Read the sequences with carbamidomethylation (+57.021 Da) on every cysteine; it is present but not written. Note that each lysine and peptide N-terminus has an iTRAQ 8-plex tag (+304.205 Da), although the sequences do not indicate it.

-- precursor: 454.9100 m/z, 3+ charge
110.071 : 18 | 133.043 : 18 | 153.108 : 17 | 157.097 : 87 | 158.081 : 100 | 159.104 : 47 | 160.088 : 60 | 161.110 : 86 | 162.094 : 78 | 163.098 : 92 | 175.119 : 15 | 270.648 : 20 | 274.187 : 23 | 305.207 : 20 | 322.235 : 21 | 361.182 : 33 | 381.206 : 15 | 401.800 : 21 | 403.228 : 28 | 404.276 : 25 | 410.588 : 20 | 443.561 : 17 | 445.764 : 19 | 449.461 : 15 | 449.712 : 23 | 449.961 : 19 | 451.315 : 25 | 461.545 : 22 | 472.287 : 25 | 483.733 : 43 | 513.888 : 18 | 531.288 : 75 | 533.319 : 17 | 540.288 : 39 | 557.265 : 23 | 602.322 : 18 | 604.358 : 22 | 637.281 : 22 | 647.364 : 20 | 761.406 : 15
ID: VENNAGIGER
Estimated confidence: 0.99
Modified residues: only the fixed ones
Calculated monoisotopic mass: 1361.7206 Da
Precursor error: -9.1 ppm
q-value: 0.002
Protein: Pyruvate kinase (PK2, Q2TSW9)
Neutral mass: 1361.708 Da
Peak identities: 531.288 [y5], 361.182 [y3], 404.276 [b1], 647.364 [b3], 602.322 [y6], 533.319 [b2], 761.406 [b4], 175.119 [y1]

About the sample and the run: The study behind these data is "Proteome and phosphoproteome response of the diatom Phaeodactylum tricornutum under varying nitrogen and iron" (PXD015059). Organism: Phaeodactylum tricornutum. Experimental condition: material: cells. Protein cleavage by trypsin. Data acquired on LTQ Orbitrap Velos.